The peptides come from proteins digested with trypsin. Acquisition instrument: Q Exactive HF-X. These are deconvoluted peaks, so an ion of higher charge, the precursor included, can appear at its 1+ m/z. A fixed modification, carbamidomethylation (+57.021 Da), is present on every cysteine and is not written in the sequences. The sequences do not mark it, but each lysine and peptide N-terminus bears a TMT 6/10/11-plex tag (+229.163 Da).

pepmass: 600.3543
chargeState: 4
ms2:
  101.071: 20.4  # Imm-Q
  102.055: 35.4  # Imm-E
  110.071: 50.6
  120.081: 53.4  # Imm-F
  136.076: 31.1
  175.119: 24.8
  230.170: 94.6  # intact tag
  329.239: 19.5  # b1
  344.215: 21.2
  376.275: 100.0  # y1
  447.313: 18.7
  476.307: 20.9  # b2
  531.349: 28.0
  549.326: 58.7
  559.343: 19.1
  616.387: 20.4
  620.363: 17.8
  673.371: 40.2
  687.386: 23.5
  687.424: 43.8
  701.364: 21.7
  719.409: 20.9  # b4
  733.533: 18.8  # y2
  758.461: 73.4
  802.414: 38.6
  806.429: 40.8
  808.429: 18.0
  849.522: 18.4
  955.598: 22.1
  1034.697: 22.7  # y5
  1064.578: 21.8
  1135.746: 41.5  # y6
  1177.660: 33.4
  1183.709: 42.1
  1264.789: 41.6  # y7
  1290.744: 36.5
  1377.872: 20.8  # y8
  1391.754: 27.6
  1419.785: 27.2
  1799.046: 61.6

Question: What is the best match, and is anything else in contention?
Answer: VFWGSQSLETSTIKK
Match confidence: near certain, 99%

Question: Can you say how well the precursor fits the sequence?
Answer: Theoretical m/z 600.3542; mass error +0.2 ppm.